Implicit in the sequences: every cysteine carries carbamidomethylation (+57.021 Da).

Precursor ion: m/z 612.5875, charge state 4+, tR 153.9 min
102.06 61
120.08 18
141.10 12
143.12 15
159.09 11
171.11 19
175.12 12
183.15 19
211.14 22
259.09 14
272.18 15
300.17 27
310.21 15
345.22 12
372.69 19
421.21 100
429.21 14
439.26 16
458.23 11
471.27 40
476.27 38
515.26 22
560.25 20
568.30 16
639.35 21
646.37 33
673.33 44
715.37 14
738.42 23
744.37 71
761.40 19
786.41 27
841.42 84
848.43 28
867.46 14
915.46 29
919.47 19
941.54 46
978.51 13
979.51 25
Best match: AVLAHVDVQTLSSQLAVTVGPGER
Certainty: very likely, 90%
Lower-ranked matches: none
Modified residues: none; Molecular formula: C106H179N31O35; Precursor error: +1.2 ppm; Intensity explained: 16%; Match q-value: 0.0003; Residues the ladder does not order: A1-V2, L3-V17, T18-V19, P21-E23
Labelled peaks: E immonium = 102.06; y5 = 515.26; b2 = 171.11; a2 = 143.12; y7 = 715.37; y9-H2O = 867.46; y1 = 175.12; y4 = 458.23
Likely also present: LWEPLVEEPPADQWK [z=3] - b2 = 300.17; b3 = 429.21; b5 = 639.35; b6 = 738.42; y6 = 744.37; y7 = 841.42

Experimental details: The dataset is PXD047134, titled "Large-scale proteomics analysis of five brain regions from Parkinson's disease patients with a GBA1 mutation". Biological source: Homo sapiens. Experimental condition: material: brain tissue; clinical group: idiopathic Parkinson's disease. Peptides were generated by digestion with trypsin. The mass spectrometer used was Q Exactive HF, with HCD as the fragmentation method.